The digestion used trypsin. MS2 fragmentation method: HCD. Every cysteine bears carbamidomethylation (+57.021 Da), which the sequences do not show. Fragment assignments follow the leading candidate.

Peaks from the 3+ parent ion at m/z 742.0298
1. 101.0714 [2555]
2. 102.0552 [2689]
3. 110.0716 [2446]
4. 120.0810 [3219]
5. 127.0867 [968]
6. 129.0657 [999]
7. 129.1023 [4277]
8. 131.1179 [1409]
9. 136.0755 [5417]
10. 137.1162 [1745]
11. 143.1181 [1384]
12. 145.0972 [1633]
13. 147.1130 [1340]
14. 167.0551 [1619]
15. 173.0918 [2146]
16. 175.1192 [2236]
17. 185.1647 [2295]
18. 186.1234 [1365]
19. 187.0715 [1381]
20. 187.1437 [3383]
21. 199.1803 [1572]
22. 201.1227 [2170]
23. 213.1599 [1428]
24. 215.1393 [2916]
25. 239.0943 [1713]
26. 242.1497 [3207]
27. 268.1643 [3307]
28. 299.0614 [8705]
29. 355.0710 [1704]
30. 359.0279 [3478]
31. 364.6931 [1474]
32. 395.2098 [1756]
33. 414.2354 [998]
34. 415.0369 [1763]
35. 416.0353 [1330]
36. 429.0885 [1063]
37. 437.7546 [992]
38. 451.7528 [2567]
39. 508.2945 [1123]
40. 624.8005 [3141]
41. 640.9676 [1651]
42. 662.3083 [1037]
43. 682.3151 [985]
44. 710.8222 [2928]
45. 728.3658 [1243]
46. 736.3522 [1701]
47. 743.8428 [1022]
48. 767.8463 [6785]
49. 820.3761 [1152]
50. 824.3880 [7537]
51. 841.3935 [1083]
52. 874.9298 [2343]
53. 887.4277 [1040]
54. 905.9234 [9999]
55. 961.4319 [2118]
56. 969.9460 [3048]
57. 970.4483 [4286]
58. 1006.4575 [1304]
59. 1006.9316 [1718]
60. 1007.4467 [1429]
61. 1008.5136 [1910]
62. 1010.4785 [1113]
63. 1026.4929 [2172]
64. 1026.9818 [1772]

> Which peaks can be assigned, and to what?
y16^2+ 905.9234 | y15^2+ 824.3880 | y14^2+ 767.8463 | imm. Y 136.0755 | y17^2+ isotope 970.4483 | b3-H2O 268.1643 | y11^2+ 624.8005 | y17^2+ 969.9460 | y13^2+ 710.8222 | imm. E 102.0552 | imm. Q 101.0714 | y1 175.1192 | y18^2+ 1026.4929 | b2 173.0918 | y17-NH3^2+ 961.4319 | precursor-NH3^3+ 736.3522 | a2 145.0972 | y7^2+ 364.6931 | b4 414.2354 | y12^2+ 682.3151

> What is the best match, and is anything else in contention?
ATLQYLNGDYEVEPGRGGER
Assignment confidence: very high, 99%

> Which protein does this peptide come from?
Adenylate cyclase type 6 (ADCY6, O43306), residues 519 to 538.